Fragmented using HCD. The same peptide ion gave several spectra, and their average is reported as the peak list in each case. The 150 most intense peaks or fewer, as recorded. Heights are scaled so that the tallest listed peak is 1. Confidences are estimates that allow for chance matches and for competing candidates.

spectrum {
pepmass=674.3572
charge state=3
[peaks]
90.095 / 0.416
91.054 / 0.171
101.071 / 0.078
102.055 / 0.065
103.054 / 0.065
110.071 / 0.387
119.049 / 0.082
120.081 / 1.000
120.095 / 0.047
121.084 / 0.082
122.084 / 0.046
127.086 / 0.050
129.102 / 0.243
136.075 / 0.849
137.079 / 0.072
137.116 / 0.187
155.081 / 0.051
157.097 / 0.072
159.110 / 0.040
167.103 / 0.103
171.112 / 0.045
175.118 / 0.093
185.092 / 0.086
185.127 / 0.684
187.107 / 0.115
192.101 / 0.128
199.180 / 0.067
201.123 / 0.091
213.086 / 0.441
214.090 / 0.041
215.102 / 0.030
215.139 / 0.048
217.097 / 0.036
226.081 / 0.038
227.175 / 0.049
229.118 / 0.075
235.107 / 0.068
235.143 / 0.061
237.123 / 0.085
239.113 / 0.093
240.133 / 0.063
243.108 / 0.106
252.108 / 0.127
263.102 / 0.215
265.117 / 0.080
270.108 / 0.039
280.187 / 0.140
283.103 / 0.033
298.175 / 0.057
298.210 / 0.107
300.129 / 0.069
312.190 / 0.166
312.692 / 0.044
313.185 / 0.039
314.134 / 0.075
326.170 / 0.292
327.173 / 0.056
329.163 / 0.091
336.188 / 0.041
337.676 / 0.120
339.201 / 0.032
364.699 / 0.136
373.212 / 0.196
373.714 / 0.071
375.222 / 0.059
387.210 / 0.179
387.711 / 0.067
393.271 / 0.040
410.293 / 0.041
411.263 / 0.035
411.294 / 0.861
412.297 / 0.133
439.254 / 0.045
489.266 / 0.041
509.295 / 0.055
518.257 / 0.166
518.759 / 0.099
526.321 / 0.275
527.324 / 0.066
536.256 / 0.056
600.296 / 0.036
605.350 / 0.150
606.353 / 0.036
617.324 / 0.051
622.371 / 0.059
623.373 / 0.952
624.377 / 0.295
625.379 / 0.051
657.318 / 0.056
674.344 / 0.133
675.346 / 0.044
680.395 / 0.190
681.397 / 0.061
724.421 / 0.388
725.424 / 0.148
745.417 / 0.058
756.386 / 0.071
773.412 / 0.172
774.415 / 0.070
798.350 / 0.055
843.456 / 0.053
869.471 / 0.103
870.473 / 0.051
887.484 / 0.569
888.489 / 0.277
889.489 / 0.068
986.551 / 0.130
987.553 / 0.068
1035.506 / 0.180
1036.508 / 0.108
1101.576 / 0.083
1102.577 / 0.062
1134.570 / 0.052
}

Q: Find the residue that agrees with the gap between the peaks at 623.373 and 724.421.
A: The gap equals 101.048 and corresponds to threonine (T), which has a residue mass of 101.048.

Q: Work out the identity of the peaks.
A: 101.071 Q immonium, 110.071 H immonium, 120.081 F immonium, 121.084 F immonium isotope, 129.102 int(GV-CO), 136.075 Y immonium, 137.079 Y immonium isotope, 157.097 int(GV), 185.092 int(PD-CO), 185.127 y1, 187.107 int(DV-CO), 199.180 int(IL-CO), 201.123 int(DI-CO), 213.086 int(PD), 214.090 int(PD) isotope, 215.102 int(DV), 227.175 int(IL), 229.118 int(DI), 235.107 int(FD-CO), 237.123 int(YT-CO), 239.113 int(TH), 243.108 int(NQ), 252.108 int(HN), 263.102 int(FD), 265.117 int(YT), 298.210 y2, 300.129 int(NQG), 312.190 y5++, 312.692 y5++ isotope, 314.134 int(TPD), 326.170 int(PDI), 327.173 int(PDI) isotope, 329.163 b6-NH3++, 337.676 b6++, 375.222 b3, 387.210 b7++, 387.711 b7++ isotope, 411.294 y3, 412.297 y3 isotope, 439.254 int(PDIL), 489.266 b4, 509.295 y4-NH3, 518.257 b9++, 518.759 b9++ isotope, 526.321 y4, 527.324 y4 isotope, 600.296 b5-NH3, 617.324 b5, 623.373 y5, 624.377 y5 isotope, 625.379 y5 2nd isotope, 657.318 b6-NH3, 724.421 y6, 725.424 y6 isotope, 745.417 a7, 756.386 b7-NH3, 773.412 b7, 774.415 b7 isotope, 869.471 y7-H2O, 870.473 y7-H2O isotope, 887.484 y7, 888.489 y7 isotope, 889.489 y7 2nd isotope, 986.551 y8, 987.553 y8 isotope, 1035.506 b9, 1036.508 b9 isotope, 1101.576 y9, 1102.577 y9 isotope, 1134.570 b10

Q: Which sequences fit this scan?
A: K[Label:13C(6)15N(2)]THNQGVFDVYTPDILR[Label:13C(6)15N(4)] - 99%

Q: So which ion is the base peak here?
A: You are looking at F immonium at m/z 120.081, which corresponds to the immonium ion of phenylalanine.